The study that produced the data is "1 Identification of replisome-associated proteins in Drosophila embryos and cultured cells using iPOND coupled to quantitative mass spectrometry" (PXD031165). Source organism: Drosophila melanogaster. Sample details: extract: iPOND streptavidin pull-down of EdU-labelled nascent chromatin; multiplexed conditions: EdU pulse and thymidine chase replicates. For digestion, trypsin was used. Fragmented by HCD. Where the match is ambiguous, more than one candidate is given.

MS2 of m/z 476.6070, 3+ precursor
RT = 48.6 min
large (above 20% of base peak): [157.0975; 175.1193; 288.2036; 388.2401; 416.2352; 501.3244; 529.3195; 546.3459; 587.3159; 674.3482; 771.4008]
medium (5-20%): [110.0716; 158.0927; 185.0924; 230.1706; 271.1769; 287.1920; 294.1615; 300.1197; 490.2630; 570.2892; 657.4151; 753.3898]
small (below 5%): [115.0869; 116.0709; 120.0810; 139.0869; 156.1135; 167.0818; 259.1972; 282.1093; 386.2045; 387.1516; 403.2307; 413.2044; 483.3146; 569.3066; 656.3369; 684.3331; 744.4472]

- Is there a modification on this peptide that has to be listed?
  Yes, the peptide carries a TMT 6/10/11-plex tag on K4.

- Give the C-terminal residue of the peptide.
  R = arginine.

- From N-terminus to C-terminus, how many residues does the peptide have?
  It contains 11 residues.

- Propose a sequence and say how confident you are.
  GELK[TMT6plex]PSPSDLR
Chance of being right: 0.99

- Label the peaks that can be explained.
  y2 288.2036, y5 587.3159, y7 771.4008, y1 175.1193, int. PS-CO 157.0975, y6 674.3482, b4 657.4151, int. PSD 300.1197, int. PS 185.0924, tag ion 230.1706, y5²⁺ 294.1615, y4 490.2630, y2-NH3 271.1769, y5-NH3 570.2892, y1-NH3 158.0927, y7-H2O 753.3898, int. PS-H2O 167.0818, int. SPSD 387.1516, int. PSD-H2O 282.1093, y6-H2O 656.3369, y5-H2O 569.3066, y7²⁺ 386.2045, int. PSDL 413.2044, y3 403.2307

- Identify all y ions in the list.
  y1, y2, y3, y4, y5, y6 and y7.